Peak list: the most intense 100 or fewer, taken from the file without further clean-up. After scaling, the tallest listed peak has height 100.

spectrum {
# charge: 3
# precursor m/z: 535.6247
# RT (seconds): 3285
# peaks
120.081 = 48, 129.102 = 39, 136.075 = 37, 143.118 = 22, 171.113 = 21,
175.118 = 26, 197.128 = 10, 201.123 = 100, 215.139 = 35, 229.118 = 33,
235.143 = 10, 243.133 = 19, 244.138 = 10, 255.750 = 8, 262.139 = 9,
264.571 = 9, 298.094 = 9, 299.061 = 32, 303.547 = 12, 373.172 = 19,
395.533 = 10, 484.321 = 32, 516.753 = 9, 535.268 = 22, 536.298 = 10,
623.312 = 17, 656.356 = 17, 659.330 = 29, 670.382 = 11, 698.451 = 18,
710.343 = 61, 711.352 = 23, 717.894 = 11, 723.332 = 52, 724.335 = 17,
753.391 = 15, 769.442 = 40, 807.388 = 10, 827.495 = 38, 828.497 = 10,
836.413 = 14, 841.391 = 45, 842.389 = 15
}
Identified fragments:
y2 +DK 262.139
y6 723.332
y7 +I 836.413
y13++ 753.391
b2 +VA 171.113
b6 656.356
b7 +L 769.442
y1-H2O 129.102
y6-CH4SO 659.330
a2 143.118
y6 iso1 724.335
First choice: VADKIQ[Deamidated]LISNM[Oxidation]LDK
Confidence: 85%
Next best: none found
Modified residues: deamidation on Q6 and oxidation on M11
Share of listed intensity explained: 27%
Backbone bonds with an ion: 6 of 13
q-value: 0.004
Organism: Bos taurus
Neutral mass: 1603.852 Da

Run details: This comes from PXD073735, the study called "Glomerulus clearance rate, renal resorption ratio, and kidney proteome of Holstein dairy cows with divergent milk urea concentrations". The analysed material came from Bos taurus. The sample: strain: German Holstein; material: kidney cortex and medulla; medium: total mixed ration, 15% crude protein. The protease used was trypsin. The mass spectrometer was Q Exactive HF.